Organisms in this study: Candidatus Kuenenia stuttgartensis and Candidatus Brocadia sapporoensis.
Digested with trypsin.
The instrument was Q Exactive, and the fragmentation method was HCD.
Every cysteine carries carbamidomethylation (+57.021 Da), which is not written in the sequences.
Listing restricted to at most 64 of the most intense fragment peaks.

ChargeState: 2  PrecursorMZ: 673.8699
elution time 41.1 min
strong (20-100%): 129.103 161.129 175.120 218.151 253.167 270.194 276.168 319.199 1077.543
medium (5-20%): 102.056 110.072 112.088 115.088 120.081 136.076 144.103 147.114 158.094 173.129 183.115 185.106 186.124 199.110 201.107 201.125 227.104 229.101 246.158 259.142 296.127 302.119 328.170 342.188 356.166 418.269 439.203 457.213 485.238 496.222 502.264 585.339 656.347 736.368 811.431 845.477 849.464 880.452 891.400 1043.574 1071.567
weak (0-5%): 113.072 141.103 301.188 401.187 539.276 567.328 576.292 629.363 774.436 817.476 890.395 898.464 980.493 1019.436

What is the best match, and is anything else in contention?
IRPMIYAPETR 99%

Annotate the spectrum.
* 175.120 = y1
* 276.168 = y2
* 502.264 = y4
* 736.368 = y6
* 980.493 = y8
* 1077.543 = y9
* 539.276 = y9(2+)
* 270.194 = b2
* 774.436 = b6
* 845.477 = b7
* 1071.567 = b9
* 158.094 = y1-17
* 259.142 = y2-17
* 485.238 = y4-17
* 253.167 = b2-17
* 817.476 = a7
* 1043.574 = a9
* 342.188 = internal PMI
* 576.292 = internal PMIYA
* 102.056 = imm. E
* 112.088 = imm. R-17
* 136.076 = imm. Y

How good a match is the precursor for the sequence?
The theoretical m/z is 673.8661, which gives an error of +5.6 ppm.